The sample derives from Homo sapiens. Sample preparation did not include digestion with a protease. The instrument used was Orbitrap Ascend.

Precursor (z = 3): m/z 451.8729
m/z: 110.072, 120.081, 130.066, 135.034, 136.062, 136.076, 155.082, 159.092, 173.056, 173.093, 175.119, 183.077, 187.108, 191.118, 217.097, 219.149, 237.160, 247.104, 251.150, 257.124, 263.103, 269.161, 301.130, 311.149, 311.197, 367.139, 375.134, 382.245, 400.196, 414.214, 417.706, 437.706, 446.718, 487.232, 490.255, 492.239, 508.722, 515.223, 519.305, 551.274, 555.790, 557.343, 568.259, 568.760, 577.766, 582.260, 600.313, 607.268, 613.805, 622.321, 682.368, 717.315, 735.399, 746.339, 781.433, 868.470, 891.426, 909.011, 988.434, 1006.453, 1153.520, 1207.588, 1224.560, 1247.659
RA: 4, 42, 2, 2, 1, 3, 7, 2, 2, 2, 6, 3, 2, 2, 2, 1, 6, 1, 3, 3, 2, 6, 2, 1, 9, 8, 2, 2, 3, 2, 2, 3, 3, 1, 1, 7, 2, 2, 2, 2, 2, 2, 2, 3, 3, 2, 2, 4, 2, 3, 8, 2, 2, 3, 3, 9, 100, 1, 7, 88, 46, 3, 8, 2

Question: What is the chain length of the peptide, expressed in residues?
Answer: The peptide has 11 residues.

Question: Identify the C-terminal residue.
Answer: Arginine, written R.

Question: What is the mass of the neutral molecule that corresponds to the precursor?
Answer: Computed: 1352.597 Da. Method: (m/z − 1.00728) × 3.

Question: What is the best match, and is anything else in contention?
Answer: EAFDGARDMWR
Match confidence: 99%

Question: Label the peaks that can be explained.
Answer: imm. F = 120.08, imm. W = 159.09, DG internal = 173.06, a2 = 173.09, y1 = 175.12, b2-H2O = 183.08, FD internal = 263.10, DGAR internal = 400.20, y6++ = 417.71, y7-NH3++ = 437.71, y3 = 492.24, y9-H2O++ = 568.26, y4 = 607.27, y5-NH3 = 746.34, y7 = 891.43, y8 = 1006.45, y9 = 1153.52, y10 = 1224.56

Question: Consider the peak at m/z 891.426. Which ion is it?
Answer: m/z 891.426: y7, the last 7 residues (GARDMWR), charge 1+.

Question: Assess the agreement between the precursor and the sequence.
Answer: The theoretical value, m/z 451.8717, yields a relative error of +2.7 ppm.

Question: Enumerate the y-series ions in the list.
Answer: y1, y3, y4, y6, y7, y8, y9 and y10.